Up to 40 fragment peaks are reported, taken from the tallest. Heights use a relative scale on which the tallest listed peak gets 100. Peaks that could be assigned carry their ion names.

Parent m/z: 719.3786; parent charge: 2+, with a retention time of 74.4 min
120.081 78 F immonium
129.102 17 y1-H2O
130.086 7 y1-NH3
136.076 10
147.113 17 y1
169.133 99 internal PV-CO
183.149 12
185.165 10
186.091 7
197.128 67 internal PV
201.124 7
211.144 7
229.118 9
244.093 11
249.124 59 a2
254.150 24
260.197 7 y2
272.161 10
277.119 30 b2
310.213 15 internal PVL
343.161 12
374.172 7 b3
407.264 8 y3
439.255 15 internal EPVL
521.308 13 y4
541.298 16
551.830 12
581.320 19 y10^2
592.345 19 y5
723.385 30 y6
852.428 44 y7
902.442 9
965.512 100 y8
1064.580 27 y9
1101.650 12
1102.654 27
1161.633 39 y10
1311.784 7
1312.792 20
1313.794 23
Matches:
- FEPVLEMANFLK (0.99)
Elemental formula: C68H104N14O18S | Mass error: +3.7 ppm | Share of listed intensity explained: 74% | Bonds covered: 10 of 11 | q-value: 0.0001 | Taxon: Dehalobacter restrictus | Measured neutral mass: 1436.743 Da

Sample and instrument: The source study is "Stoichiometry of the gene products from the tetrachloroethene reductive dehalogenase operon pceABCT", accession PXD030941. The sample was prepared from Dehalobacter restrictus. Enzymatic digestion was performed using trypsin. How were the spectra acquired? On Orbitrap Exploris 480, using HCD.